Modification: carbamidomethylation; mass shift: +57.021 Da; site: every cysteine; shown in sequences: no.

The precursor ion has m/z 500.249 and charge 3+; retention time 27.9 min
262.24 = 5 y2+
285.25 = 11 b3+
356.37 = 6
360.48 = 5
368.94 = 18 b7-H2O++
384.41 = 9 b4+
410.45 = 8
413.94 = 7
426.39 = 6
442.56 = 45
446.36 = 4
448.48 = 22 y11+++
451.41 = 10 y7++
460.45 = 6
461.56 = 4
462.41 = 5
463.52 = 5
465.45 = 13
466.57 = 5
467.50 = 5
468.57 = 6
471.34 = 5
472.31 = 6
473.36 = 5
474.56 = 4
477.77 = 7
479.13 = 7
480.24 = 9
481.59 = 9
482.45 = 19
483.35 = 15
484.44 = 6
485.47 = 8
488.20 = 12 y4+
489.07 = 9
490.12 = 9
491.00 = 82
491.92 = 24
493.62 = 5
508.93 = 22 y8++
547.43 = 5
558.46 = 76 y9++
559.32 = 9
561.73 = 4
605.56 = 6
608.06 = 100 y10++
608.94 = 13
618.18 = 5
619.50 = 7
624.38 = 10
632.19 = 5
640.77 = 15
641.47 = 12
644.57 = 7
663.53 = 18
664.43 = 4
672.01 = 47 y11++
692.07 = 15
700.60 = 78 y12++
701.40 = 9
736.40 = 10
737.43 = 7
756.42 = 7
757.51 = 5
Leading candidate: VGQVVDRPCPEDK [99%]
Mods: only the fixed ones
Formula: C62H103N19O22S
Calculated monoisotopic mass: 1497.7246 Da
Explained intensity: 44%
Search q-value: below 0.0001

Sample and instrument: The origin of the sample is Magallana gigas. The sample: material: gill mitochondria; extract: phosphoprotein-enriched mitochondrial proteins. The peptides come from proteins digested with trypsin. For these spectra the fragmentation method was CID. Expect fragment mass errors of up to 0.5 m/z.